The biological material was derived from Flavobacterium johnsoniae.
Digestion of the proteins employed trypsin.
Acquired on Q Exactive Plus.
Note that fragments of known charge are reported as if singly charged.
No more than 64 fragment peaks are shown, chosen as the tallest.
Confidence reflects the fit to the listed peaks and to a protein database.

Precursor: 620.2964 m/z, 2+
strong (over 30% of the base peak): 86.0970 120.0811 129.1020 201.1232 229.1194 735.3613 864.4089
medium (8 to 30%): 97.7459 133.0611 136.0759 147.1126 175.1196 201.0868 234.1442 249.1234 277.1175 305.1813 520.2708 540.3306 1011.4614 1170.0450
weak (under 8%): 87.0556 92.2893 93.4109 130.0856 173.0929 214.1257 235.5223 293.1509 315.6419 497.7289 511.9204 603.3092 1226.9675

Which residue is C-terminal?
Lysine, K.

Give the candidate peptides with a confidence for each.
  DLFENTSQASK: 99%

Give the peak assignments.
Imm-L/I = 86.0970, Imm-N = 87.0556, Imm-F = 120.0811, y1-H2O = 129.1020, y1-NH3 = 130.0856, y1 = 147.1126, a2 = 201.1232, b2 = 229.1194, y2 = 234.1442, internal-FE-CO = 249.1234, internal-FE = 277.1175, y3 = 305.1813, y9-NH3++ = 497.7289, y5 = 520.2708, y6-H2O = 603.3092, y7 = 735.3613, y8 = 864.4089

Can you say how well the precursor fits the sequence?
The error is +0.3 ppm relative to the theoretical m/z of 620.2962.

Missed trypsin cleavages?
The peptide contains none.